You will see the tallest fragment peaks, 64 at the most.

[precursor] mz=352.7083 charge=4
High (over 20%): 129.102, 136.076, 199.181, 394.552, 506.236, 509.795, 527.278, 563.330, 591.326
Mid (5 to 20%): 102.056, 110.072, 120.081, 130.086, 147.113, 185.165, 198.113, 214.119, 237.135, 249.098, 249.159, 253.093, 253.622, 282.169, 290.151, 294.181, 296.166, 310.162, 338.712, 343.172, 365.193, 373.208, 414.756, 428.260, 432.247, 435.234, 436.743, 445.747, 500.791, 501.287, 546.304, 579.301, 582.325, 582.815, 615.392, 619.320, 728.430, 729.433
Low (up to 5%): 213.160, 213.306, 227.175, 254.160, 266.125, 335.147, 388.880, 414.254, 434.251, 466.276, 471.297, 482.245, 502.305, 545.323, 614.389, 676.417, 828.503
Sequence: LLYARDIPRYK
Estimated probability: 99%
Formula: C66H106N18O16
Matched intensity: 59%
Bonds covered: 7 of 10
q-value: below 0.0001
Protein: Plexin-B1 (Plxnb1, Q8CJH3)
Protein's organism: Mus musculus
Measured neutral mass: 1406.804 Da
Marked peaks: 147.113 y1 +K, 466.276 y3 +RY, 563.330 y4 +P, 282.169 y4++, 676.417 y5 +I, 338.712 y5++, 509.795 y8++ +ARD, 591.326 y9++ +Y, 394.552 y9+++, 296.166 y9++++, 432.247 y10+++ +L, 227.175 b2 +LL, 129.102 y1-H2O, 130.086 y1-NH3, 545.323 y4-H2O, 546.304 y4-NH3, 500.791 y8-H2O++, 582.325 y9-H2O++, 582.815 y9-NH3++, 199.181 a2, 254.160 internal PR, 343.172 internal ARD, 506.236 internal YARD, 136.076 imm. Y

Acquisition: Source organism: Mus musculus. Sample details: strain: C57BL/10J; extract: SDS lysate, MED FASP LysC and trypsin digest. Digested with trypsin. Run on Q Exactive HF, fragmented with HCD.